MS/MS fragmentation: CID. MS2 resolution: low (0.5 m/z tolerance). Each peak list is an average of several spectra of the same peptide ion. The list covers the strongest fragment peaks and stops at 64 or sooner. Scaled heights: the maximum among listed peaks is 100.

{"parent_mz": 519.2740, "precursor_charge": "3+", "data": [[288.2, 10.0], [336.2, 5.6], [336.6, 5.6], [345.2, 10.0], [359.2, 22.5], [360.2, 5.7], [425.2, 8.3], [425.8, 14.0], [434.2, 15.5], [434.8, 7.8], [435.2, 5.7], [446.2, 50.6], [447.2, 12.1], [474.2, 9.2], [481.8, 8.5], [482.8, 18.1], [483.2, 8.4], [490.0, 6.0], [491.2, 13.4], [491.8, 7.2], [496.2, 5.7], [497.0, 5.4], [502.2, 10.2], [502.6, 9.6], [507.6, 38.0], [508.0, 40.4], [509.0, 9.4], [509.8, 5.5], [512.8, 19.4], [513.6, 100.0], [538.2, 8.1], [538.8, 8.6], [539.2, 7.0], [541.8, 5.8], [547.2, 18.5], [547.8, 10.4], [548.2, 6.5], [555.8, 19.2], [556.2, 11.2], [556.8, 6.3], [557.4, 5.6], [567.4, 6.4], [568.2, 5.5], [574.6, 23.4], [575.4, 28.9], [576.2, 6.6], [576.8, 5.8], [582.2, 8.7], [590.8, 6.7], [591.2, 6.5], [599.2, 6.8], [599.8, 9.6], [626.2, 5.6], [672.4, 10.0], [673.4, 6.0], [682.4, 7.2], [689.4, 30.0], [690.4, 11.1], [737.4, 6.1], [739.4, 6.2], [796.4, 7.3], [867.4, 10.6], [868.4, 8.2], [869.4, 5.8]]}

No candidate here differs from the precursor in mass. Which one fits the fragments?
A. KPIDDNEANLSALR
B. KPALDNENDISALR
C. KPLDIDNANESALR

Candidate C, KPLDIDNANESALR. Matches among the b and y ions: 6 for A, 5 for B and 14 for C.

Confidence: firm, 99%
Annotated peaks: {"288.2": "y2", "359.2": "y3", "446.2": "y4", "575.4": "y5", "689.4": "y6", "345.2": "y6(2+)", "567.4": "b5", "682.4": "b6", "796.4": "b7", "867.4": "b8", "434.2": "b8(2+)", "491.2": "b9(2+)", "555.8": "b10(2+)", "425.2": "b8-H2O(2+)", "513.6": "p-H2O(3+)", "360.2": "y3+i", "447.2": "y4+i", "690.4": "y6+i"}